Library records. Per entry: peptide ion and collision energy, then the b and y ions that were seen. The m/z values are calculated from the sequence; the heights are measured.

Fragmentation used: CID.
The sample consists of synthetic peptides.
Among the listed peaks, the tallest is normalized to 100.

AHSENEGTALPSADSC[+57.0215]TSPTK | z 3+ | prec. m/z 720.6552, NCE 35
209.103 1 b2
213.093 1 b4²⁺
248.160 1 y2
270.114 1 b5²⁺
296.135 1 b3
334.635 1 b6²⁺
345.213 7 y3
347.165 1 y6²⁺
363.146 1 b7²⁺
390.681 1 y7²⁺
413.670 2 b8²⁺
425.178 1 b4
432.245 9 y4
448.195 1 y8²⁺
449.188 18 b9²⁺
505.731 47 b10²⁺
527.229 1 y10²⁺
533.293 2 y5
539.221 1 b5
554.257 2 b11²⁺
575.756 100 y11²⁺
597.773 1 b12²⁺
632.298 10 y12²⁺
633.291 8 b13²⁺
668.263 3 b6
690.805 3 b14²⁺
693.324 3 y6
725.285 1 b7
734.321 1 b15²⁺
746.851 1 y15²⁺
780.356 3 y7
814.336 2 b16²⁺
826.333 2 b8
864.860 13 b17²⁺
868.394 1 y17²⁺
895.383 11 y8
897.370 36 b9
908.376 17 b18²⁺
932.915 1 y18²⁺
956.903 1 b19²⁺
966.420 4 y9
976.431 1 y19²⁺
1007.426 3 b20²⁺
1010.454 45 b10
1053.452 3 y10
1150.505 71 y11
1194.539 1 b12
1263.589 1 y12
1265.576 1 b13
1334.626 1 y13
1492.695 1 y15

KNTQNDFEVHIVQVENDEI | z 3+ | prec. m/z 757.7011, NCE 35
243.145 2 b2
261.145 1 y2
344.193 1 b3
351.164 1 b6²⁺
376.171 1 y3
472.251 3 b4
489.220 2 b8²⁺
490.214 4 y4
586.294 2 b5
598.301 1 y10²⁺
607.283 2 b10²⁺
619.257 15 y5
647.836 1 y11²⁺
663.826 6 b11²⁺
701.321 6 b6
712.357 4 y12²⁺
713.360 47 b12²⁺
718.325 10 y6
777.389 40 b13²⁺
785.891 1 y13²⁺
826.923 100 b14²⁺
843.404 1 y14²⁺
846.384 7 y7
848.390 2 b7
891.444 50 b15²⁺
900.426 1 y15²⁺
945.452 1 y8
948.466 24 b16²⁺
964.455 1 y16²⁺
977.432 1 b8
1005.979 31 b17²⁺
1014.979 1 y17²⁺
1058.536 1 y9
1070.501 67 b18²⁺
1076.501 1 b9
1195.595 1 y10
1213.560 1 b10
1294.664 1 y11
1425.712 1 b12

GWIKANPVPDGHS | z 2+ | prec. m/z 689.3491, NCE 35
243.109 4 y2
244.108 14 b2
300.130 10 y3
306.143 1 y6²⁺
357.192 12 b3
384.214 2 b7²⁺
415.157 4 y4
447.209 1 y9²⁺
482.274 2 b9²⁺
485.287 15 b4
511.257 19 y10²⁺
512.210 100 y5
556.324 33 b5
567.799 24 y11²⁺
611.278 7 y6
636.828 55 b12²⁺
660.838 16 y12²⁺
670.367 40 b6
708.331 43 y7
767.420 4 b7
822.374 28 y8
866.488 84 b8
893.411 37 y9
963.541 3 b9
1021.506 22 y10
1078.568 16 b10
1134.590 5 y11
1135.589 8 b11
1272.648 1 b12
1320.670 1 y12